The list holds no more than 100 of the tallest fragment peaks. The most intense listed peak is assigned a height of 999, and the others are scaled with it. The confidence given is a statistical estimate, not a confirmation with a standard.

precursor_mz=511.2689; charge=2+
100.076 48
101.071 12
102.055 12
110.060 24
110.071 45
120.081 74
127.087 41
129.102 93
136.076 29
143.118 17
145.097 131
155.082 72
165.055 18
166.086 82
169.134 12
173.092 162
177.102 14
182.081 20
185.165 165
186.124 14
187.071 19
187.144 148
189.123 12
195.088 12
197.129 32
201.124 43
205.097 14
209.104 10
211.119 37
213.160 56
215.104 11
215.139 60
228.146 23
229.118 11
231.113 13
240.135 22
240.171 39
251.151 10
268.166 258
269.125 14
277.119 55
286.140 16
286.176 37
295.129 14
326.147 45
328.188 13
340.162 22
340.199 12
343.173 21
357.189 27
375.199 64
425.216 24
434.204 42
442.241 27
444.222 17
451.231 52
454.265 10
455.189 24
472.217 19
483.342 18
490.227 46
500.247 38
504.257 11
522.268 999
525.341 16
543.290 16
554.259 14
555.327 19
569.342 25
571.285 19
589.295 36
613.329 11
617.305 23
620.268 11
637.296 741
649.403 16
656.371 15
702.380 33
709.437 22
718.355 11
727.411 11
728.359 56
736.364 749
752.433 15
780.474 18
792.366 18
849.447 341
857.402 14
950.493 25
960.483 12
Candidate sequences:
- ATIVDAREF	99%
Formula: C45H72N12O15
Intensity explained: 77%
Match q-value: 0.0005
Observed mass: 1020.523 Da
Ions assigned: 102.055 imm E, 120.081 imm F, 145.097 a2, 155.082 b2-H2O, 166.086 y1, 173.092 b2, 185.165 int. IV-CO, 187.071 int. DA, 187.144 int. TI-CO, 197.129 int. TI-H2O, 213.160 int. IV, 215.104 int. VD, 215.139 int. TI, 228.146 int. AR, 268.166 b3-H2O, 277.119 y2-H2O, 286.140 int. VDA, 286.176 b3, 295.129 y2, 328.188 int. IVD, 343.173 int. DAR, 357.189 int. ARE, 434.204 y3-NH3, 442.241 int. VDAR, 451.231 y3, 472.217 int. DARE, 504.257 y4-H2O, 522.268 y4, 620.268 y5-NH3, 637.296 y5, 718.355 y6-H2O, 727.411 b7, 736.364 y6, 849.447 y7, 950.493 y8

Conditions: Sample organism: Caenorhabditis elegans. Sample conditions: strain: syp-4::ha(ie29); gfp::cosa-1(meIs8); genotype: HA-tagged SYP-4, GFP-tagged COSA-1; material: meiotic nuclei from germline; time: young adult (48 hours after L1); medium: peptone-enriched nematode growth medium with E. coli OP50; treatment: bait: anti-HA antibody (SYP-4::HA); extract: anti-HA immunoprecipitation, in-gel digestion. Proteolysis was carried out with chymotrypsin.